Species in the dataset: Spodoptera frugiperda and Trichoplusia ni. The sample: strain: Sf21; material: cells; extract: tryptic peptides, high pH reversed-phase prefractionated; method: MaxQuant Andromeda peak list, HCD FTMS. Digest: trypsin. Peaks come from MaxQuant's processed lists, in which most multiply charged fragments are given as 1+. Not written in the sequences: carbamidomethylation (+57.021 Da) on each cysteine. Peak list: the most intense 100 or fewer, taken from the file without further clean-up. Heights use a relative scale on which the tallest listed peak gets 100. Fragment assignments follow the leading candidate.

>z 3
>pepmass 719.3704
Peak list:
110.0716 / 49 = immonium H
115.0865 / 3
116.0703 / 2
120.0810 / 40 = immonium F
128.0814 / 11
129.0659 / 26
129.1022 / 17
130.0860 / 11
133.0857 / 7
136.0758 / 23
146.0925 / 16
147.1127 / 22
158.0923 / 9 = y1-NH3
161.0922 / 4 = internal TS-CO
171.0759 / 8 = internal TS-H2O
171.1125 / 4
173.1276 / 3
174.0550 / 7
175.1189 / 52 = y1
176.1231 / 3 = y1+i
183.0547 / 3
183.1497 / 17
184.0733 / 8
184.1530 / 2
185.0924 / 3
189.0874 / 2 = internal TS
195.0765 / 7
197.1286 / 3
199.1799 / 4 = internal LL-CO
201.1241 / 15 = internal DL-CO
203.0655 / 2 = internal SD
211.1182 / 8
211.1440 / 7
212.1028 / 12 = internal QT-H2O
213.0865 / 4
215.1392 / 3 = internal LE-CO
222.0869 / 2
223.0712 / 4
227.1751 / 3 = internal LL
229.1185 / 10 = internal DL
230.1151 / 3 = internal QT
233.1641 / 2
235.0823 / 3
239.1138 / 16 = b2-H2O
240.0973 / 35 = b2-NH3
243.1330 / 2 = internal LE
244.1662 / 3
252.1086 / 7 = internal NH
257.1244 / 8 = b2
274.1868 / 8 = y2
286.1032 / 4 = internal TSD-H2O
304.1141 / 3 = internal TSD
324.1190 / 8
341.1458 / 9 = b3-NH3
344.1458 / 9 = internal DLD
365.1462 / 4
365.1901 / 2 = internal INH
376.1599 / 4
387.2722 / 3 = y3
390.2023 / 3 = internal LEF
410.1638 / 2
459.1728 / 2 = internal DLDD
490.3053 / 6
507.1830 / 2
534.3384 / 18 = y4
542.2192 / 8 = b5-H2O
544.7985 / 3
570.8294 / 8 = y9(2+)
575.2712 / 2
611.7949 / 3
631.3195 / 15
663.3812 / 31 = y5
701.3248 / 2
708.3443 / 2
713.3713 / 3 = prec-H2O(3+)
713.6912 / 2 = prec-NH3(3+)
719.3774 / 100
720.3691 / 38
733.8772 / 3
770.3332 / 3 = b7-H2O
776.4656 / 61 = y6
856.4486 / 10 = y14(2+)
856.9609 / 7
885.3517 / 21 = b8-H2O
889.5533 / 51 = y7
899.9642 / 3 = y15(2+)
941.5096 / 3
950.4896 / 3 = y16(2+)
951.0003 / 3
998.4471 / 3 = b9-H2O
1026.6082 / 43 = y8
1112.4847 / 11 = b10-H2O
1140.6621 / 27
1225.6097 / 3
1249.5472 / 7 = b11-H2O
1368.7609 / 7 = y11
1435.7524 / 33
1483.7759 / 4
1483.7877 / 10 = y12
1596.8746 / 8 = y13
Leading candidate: QQTSDLDDINHLLEFLVR
Conf.: 99%
Modifications: none
Intensity explained: 56%
Precursor neutral mass: 2155.089 Da
Order not fixed by the main ion series: D8-I9